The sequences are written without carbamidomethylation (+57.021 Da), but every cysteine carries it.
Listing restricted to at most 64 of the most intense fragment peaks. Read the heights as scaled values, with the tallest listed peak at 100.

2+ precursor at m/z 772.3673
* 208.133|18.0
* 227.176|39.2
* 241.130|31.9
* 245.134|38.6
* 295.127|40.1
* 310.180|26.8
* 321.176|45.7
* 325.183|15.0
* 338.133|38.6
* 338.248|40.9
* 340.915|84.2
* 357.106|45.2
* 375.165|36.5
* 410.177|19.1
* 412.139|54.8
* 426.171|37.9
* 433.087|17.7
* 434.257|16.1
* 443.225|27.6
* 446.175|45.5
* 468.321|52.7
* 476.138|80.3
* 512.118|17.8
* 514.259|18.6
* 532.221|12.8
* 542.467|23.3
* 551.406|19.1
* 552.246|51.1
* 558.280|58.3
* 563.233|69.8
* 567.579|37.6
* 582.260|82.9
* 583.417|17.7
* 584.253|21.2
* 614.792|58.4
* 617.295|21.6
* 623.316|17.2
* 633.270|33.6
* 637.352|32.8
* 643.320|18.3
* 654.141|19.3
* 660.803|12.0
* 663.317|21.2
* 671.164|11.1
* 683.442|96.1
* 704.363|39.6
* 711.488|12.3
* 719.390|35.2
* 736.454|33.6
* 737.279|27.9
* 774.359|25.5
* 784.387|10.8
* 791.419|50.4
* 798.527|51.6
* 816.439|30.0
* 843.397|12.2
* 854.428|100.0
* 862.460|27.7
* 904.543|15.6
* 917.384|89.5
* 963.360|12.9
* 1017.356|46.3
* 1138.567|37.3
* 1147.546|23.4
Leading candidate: SDLM[Oxidation]NIAM[Oxidation]TTLSSK 90%
Molecular formula: C62H110N16O25S2
Calculated mass: 1542.7269 Da
Share of listed intensity explained: 11%
Cleavages seen: 4 of 13
Observed mass: 1542.720 Da
Order not fixed by the main ion series: S1-L3, M4-I6, A7-T10, S12-K14
Peaks accounted for: [(321.176, "y3"), (434.257, "y4"), (614.792, "y11++"), (719.390, "y7-CH4SO"), (854.428, "y8")]

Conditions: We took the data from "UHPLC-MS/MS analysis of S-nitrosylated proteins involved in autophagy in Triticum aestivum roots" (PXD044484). Sample from Triticum aestivum. Recorded for this sample: strain: Kazanskaya Yubileinaya; material: root tips; extract: water-soluble proteins, in-gel trypsin digest of excised gel band. Digest: trypsin. Spectrometer: timsTOF Pro 2.